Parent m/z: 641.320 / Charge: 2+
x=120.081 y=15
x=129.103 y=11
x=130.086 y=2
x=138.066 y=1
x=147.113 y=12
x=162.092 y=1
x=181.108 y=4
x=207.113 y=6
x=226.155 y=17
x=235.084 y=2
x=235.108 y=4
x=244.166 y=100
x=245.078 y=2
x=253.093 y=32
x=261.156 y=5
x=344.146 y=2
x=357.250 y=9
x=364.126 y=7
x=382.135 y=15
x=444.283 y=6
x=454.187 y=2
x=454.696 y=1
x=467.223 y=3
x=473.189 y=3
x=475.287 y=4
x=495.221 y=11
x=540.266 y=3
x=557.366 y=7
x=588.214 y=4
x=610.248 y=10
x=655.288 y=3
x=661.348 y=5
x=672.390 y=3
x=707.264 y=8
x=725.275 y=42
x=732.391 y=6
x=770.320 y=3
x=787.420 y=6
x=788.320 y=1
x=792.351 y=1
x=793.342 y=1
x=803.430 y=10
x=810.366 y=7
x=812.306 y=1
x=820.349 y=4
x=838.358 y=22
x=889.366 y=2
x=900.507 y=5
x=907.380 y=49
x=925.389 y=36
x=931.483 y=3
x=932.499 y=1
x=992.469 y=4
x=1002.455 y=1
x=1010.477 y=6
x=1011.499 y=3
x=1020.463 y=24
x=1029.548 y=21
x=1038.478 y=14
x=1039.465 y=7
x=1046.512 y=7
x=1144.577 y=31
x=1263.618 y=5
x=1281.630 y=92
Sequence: HDEIDDISLPK (prob. 99%)
Modified residues: none; Chemical formula: C55H88N14O21; Monoisotopic mass: 1280.6248 Da; Matched intensity: 84%; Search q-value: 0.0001; Protein: Eukaryotic translation initiation factor 4B (LOC113503740, A0A7E5WMP7); Location: 549-559; Organism: Trichoplusia ni; Neutral mass: 1280.625 Da
Peak labels:
- y1-H2O, 129.103
- y1-NH3, 130.086
- y1, 147.113
- y2-H2O, 226.155
- b2-H2O, 235.084
- y2, 244.166
- internal-DE, 245.078
- b2, 253.093
- internal-IDD, 344.146
- y3, 357.250
- b3-H2O, 364.126
- b3, 382.135
- y4, 444.283
- a4, 467.223
- internal-DEID, 473.189
- b4, 495.221
- y5, 557.366
- b5, 610.248
- y6, 672.390
- b6-H2O, 707.264
- b6, 725.275
- y7, 787.420
- a7, 810.366
- b7-H2O, 820.349
- b7, 838.358
- y8, 900.507
- b8-H2O, 907.380
- b8, 925.389
- a9, 1010.477
- b9-H2O, 1020.463
- y9, 1029.548
- b9, 1038.478
- y10, 1144.577
- p, 1281.630

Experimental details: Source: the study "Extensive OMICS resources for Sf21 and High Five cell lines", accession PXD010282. Species listed for the study: Spodoptera frugiperda and Trichoplusia ni. Sample details: strain: High Five; material: cells; extract: tryptic peptides, high pH reversed-phase prefractionated; method: MaxQuant Andromeda peak list, HCD FTMS. The enzyme used for digestion was trypsin. These are deconvoluted peaks, so an ion of higher charge, the precursor included, can appear at its 1+ m/z.